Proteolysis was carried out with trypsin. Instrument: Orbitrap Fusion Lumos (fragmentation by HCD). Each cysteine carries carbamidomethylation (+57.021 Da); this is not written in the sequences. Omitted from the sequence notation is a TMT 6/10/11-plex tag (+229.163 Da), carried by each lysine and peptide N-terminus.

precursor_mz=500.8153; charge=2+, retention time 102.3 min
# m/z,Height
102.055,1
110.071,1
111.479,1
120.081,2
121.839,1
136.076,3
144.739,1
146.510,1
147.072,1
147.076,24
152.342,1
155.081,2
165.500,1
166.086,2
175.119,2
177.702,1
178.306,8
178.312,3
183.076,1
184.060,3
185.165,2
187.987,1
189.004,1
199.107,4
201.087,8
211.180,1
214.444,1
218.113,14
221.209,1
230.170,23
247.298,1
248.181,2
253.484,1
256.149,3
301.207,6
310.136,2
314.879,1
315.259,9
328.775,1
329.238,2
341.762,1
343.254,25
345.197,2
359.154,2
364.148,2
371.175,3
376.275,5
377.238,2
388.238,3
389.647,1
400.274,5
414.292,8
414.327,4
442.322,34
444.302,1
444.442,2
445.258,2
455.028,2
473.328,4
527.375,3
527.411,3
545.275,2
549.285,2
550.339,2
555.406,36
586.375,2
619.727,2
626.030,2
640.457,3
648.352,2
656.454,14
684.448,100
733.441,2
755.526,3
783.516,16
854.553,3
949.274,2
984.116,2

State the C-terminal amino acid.
Glutamine, Q.

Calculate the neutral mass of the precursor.
Computed: 999.616 Da. Method: (m/z − 1.00728) × 2.

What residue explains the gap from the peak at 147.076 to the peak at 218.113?
Observed difference: 71.037. Matching residue: alanine (A). Residue mass: 71.037.

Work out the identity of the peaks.
102.055: imm(E)
147.076: y1
201.087: y2-NH3
218.113: y2
230.170: whole tag
315.259: a1
343.254: b1
414.327: a2
442.322: b2
527.411: a3
555.406: b3
656.454: a4
684.448: b4
755.526: a5
783.516: b5
854.553: b6

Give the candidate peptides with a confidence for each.
LVLEVAQ (highly likely)

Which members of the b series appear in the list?
b1, b2, b3, b4, b5 and b6.